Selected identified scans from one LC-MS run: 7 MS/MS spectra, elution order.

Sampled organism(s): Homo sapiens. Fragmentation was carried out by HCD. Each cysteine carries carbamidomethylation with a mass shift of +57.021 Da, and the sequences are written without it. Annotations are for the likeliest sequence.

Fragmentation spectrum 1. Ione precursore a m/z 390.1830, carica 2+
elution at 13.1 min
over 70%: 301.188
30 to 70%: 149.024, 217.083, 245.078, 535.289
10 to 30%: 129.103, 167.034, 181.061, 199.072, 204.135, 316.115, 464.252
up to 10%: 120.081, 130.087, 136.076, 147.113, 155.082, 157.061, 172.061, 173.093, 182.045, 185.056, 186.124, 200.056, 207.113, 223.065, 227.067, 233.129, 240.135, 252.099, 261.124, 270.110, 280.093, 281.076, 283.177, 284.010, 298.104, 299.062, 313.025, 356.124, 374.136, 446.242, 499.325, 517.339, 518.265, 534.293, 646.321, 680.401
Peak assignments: y1-H2O at 129.103; y1-NH3 at 130.087; Y immonium at 136.076; y1 at 147.113; int. PG at 155.082; y2-H2O at 186.124; y2 at 204.135; a2 at 217.083; b2-H2O at 227.067; int. YP-CO at 233.129; b2 at 245.078; int. YP at 261.124; y3-H2O at 283.177; b3-H2O at 298.104; y3 at 301.188; b3 at 316.115; y4-H2O at 446.242; y4 at 464.252; y5-NH3 at 518.265; y5 at 535.289; y6-H2O at 646.321
Best hit: DEAYPGK
Probability: 99%
Not ruled out: -

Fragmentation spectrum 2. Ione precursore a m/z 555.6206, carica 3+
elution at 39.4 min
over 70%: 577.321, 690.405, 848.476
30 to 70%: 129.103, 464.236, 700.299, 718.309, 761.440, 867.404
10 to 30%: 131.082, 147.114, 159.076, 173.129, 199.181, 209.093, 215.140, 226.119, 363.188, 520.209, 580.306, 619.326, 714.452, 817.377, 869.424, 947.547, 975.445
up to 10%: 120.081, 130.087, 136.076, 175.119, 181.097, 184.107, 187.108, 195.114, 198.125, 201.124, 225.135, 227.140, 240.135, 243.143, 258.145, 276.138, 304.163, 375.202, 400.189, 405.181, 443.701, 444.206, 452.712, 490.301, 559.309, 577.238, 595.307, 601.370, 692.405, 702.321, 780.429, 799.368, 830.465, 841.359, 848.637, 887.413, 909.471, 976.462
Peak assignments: y1-H2O at 129.103; y1-NH3 at 130.087; int. SA-CO at 131.082; y1 at 147.114; int. SA at 159.076; int. TV-CO at 173.129; int. VS at 187.108; int. TV at 201.124; int. LT at 215.140; y2-H2O at 258.145; b2 at 276.138; y3 at 363.188; b7-H2O(2+) at 400.189; b3 at 405.181; b8-H2O(2+) at 443.701; b8(2+) at 452.712; y4 at 464.236; b4 at 520.209; y5-H2O at 559.309; y5 at 577.321; y6 at 690.405; b6-H2O at 700.299; b6 at 718.309; y7 at 761.440; b7-H2O at 799.368; b7 at 817.377; y8-H2O at 830.465; y8 at 848.476; y9 at 947.547; b9 at 975.445
Best hit: M(ox)KEDPTVSALLTSEK
Probability: 99%
Not ruled out: -

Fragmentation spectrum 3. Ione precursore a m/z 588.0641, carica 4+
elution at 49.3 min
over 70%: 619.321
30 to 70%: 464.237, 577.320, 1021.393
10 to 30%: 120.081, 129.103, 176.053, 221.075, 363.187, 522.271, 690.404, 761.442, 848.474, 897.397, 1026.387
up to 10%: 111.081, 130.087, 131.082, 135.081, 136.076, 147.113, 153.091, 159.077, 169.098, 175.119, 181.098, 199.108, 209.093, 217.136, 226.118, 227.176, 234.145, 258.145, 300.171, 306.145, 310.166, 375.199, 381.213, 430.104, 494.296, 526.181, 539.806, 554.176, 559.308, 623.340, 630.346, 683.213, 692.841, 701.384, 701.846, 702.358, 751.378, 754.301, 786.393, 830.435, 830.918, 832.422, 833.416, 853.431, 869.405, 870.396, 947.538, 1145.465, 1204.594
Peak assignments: y1-H2O at 129.103; y1-NH3 at 130.087; y1 at 147.113; y2-H2O at 258.145; y3 at 363.187; y4 at 464.237; b4 at 559.308; y5 at 577.320; b5 at 630.346; y6 at 690.404; b12-H2O(2+) at 692.841; b6 at 701.384; b12(2+) at 701.846; b13(2+) at 751.378; y7 at 761.442; b7 at 832.422; y8 at 848.474; y9 at 947.538; b10 at 1204.594
Best hit: KLWMAAMKEDPTVSALLTSEK
Probability: 99%
Not ruled out: -

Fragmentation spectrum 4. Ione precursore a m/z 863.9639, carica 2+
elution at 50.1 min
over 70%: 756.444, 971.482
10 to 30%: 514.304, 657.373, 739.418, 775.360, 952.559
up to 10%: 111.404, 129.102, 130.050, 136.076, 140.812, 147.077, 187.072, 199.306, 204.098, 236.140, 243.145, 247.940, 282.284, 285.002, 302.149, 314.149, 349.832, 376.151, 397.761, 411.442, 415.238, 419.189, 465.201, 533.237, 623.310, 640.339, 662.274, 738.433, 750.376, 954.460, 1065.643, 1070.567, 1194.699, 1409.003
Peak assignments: y1-NH3 at 130.050; y1 at 147.077; y2-NH3 at 187.072; y2 at 204.098; b2 at 243.145; int. PFG at 302.149; y3-H2O at 314.149; int. PFGL at 415.238; y4 at 419.189; int. PFGLV at 514.304; y5 at 533.237; b6-NH3 at 640.339; b6 at 657.373; y6 at 662.274; b7-H2O at 738.433; b7-NH3 at 739.418; b7 at 756.444; y7 at 775.360; b9 at 952.559; y9-NH3 at 954.460; y9 at 971.482; b10 at 1065.643; b11 at 1194.699
Best hit: KNPFGLVPVLENSQGQ
Probability: 99%
Not ruled out: -

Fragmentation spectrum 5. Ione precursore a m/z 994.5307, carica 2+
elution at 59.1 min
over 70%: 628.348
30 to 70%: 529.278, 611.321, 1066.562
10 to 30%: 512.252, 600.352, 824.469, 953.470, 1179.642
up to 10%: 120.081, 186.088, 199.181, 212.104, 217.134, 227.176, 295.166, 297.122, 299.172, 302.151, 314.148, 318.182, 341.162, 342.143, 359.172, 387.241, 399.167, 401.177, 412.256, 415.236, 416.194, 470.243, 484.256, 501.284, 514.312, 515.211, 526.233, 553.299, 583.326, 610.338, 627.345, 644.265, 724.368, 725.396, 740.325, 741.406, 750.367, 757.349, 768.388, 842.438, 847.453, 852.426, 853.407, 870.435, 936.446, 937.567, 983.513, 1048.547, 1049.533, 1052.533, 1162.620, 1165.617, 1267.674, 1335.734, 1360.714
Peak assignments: F immonium at 120.081; int. QG at 186.088; int. LI-CO at 199.181; b2 at 212.104; int. LI at 227.176; y2 at 295.166; int. GQL at 299.172; int. PFG at 302.151; int. QGQ at 314.148; int. FGL at 318.182; b3-H2O at 341.162; b3-NH3 at 342.143; b3 at 359.172; b4-NH3 at 399.167; int. SQGQ at 401.177; int. GQLI at 412.256; int. PFGL at 415.236; b4 at 416.194; a5 at 501.284; b5-NH3 at 512.252; b5 at 529.278; int. PVLEN at 553.299; a6 at 600.352; b6-H2O at 610.338; b6-NH3 at 611.321; b6 at 628.348; b7 at 725.396; b8 at 824.469; b11-H2O at 1162.620; b12 at 1267.674; y12 at 1360.714
Best hit: NPFGLVPVLENSQGQLIY
Probability: 99%
Not ruled out: -

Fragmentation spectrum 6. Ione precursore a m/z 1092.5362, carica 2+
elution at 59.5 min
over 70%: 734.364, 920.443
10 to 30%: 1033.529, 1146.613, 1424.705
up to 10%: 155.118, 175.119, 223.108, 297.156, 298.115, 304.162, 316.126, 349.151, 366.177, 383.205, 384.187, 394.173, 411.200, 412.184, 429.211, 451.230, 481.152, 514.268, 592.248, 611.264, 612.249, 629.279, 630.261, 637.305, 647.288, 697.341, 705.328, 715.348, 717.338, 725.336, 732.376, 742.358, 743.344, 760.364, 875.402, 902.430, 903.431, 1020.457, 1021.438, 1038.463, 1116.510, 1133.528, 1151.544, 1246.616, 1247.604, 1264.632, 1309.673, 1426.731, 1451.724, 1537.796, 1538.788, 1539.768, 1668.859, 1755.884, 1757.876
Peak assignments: y1 at 175.119; b4-H2O at 298.115; y2 at 304.162; b4 at 316.126; b5-H2O at 411.200; b5-NH3 at 412.184; b5 at 429.211; y3 at 451.230; b7-H2O at 629.279; b7-NH3 at 630.261; y4 at 637.305; b7 at 647.288; y5-NH3 at 717.338; a8 at 732.376; y5 at 734.364; b8-H2O at 742.358; b8-NH3 at 743.344; b8 at 760.364; b9 at 875.402; y6-H2O at 902.430; y6-NH3 at 903.431; y6 at 920.443; b10-H2O at 1020.457; b10-NH3 at 1021.438; y7 at 1033.529; b10 at 1038.463; b11-H2O at 1133.528; y8 at 1146.613; b11 at 1151.544; b12-H2O at 1246.616; b12-NH3 at 1247.604; b12 at 1264.632; y9 at 1309.673; y10 at 1424.705; y11 at 1537.796; y11+i at 1538.788; y13 at 1755.884
Best hit: GGNSISMIDYLIWPWFER
Probability: 99%
Not ruled out: -

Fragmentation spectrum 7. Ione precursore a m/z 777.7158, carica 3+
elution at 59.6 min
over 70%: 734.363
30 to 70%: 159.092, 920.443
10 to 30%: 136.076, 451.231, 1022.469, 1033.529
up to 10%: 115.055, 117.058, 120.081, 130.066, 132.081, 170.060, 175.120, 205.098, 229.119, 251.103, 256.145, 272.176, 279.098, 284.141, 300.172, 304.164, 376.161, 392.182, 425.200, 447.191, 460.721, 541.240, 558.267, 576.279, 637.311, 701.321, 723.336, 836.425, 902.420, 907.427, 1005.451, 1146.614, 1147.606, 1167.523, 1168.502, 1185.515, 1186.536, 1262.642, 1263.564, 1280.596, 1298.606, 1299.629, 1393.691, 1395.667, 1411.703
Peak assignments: F immonium at 120.081; Y immonium at 136.076; W immonium at 159.092; y1 at 175.120; b2 at 205.098; int. ID at 229.119; int. DY-CO at 251.103; int. WP-CO at 256.145; int. IW-CO at 272.176; int. DY at 279.098; int. WP at 284.141; int. IW at 300.172; y2 at 304.164; b4 at 376.161; int. IDY at 392.182; int. SMID at 447.191; y3 at 451.231; y6(2+) at 460.721; b6-H2O at 558.267; b6 at 576.279; y4 at 637.311; y5 at 734.363; b9 at 907.427; y6 at 920.443; b10 at 1022.469; y7 at 1033.529; y8 at 1146.614; b11-H2O at 1167.523; b11-NH3 at 1168.502; b11 at 1185.515; b12-H2O at 1280.596; b12 at 1298.606; b13-H2O at 1393.691; b13 at 1411.703
Best hit: FGGNSISMIDYLIWPWFER
Probability: 99%
Not ruled out: -